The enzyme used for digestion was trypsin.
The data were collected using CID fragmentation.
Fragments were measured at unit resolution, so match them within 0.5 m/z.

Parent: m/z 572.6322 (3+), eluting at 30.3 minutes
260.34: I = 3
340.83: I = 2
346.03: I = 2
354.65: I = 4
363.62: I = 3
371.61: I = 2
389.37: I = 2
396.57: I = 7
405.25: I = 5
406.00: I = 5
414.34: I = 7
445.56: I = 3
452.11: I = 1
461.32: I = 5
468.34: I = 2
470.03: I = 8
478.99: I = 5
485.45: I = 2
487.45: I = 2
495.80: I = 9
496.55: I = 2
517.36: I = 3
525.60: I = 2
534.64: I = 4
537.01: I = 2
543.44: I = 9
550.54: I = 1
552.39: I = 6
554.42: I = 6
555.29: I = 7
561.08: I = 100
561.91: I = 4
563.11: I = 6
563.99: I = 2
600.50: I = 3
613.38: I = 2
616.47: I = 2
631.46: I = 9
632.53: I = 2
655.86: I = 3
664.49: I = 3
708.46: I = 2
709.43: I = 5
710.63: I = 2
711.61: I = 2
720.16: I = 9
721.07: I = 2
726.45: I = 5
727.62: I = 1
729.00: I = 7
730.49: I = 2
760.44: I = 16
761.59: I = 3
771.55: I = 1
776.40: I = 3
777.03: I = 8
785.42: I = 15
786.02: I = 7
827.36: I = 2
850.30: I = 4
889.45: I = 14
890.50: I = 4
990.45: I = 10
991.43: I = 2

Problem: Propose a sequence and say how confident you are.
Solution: QKVEQLTEENQELK 0.99

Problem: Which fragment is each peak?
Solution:
260.34 y2
517.36 y4
631.46 y5
760.44 y6
889.45 y7
990.45 y8
495.80 y8^2
552.39 y9^2
726.45 b6
414.34 b7^2
600.50 b10^2
664.49 b11^2
729.00 b12^2
708.46 b6-H2O
709.43 b6-NH3
720.16 b12-H2O^2
543.44 b9^2 or y9-H2O^2
785.42 b13^2 or y13-H2O^2
632.53 y5 M+1
710.63 b6-NH3 M+1
727.62 b6 M+1
761.59 y6 M+1
890.50 y7 M+1
991.43 y8 M+1

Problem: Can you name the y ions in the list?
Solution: y2, y4, y5, y6, y7, y8 and y9.

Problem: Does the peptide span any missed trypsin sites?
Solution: 1, after K2.

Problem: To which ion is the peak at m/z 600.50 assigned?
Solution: m/z: 600.50 | Ion: b10^2 | Description: the first 10 residues (QKVEQLTEEN), charge 2+